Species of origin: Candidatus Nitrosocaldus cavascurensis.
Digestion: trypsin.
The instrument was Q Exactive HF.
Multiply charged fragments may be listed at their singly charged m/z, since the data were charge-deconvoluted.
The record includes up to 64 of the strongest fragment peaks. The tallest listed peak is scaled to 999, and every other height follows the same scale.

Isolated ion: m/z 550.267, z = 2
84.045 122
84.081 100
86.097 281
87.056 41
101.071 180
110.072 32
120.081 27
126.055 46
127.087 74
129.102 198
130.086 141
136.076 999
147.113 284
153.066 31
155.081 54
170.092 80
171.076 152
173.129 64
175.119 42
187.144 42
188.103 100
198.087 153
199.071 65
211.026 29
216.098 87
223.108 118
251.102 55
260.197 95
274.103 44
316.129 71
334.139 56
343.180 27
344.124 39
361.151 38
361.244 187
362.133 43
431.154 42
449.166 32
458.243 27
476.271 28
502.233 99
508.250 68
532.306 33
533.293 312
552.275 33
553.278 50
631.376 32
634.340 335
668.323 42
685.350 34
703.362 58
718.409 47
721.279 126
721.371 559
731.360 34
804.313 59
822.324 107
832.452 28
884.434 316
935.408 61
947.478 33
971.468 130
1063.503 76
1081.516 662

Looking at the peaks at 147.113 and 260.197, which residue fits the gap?
Delta = 113.084; match: leucine or isoleucine (L/I) (residue mass 113.084).

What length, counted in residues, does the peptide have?
Number of residues: 10.

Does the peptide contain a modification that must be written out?
No, nothing to report.

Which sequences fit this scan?
QSYSTGDTLK (prob. 99%)

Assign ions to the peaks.
y1 147.113, y2 260.197, y3 361.244, y4 476.271, y5 533.293, y6 634.340, y7 721.371, y8 884.434, y9 971.468, b2 216.098, y1-18 129.102, y1-17 130.086, y7-18 703.362, b2-18 198.087, b2-17 199.071, b3-18 361.151, b3-17 362.133, b4-17 449.166, b7-18 721.279, b8-18 822.324, b9-18 935.408, a1 101.071, a2 188.103, int SY-28 223.108, int SY 251.102, int TGD 274.103, imm. Q-17 84.045, imm. K-17 84.081, imm. L/I 86.097, imm. Y 136.076

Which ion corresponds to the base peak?
The ion at m/z 136.076 is imm. Y, corresponding to the immonium ion of tyrosine.

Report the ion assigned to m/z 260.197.
At m/z 260.197: y2, corresponding to the last 2 residues (LK), charge 1+.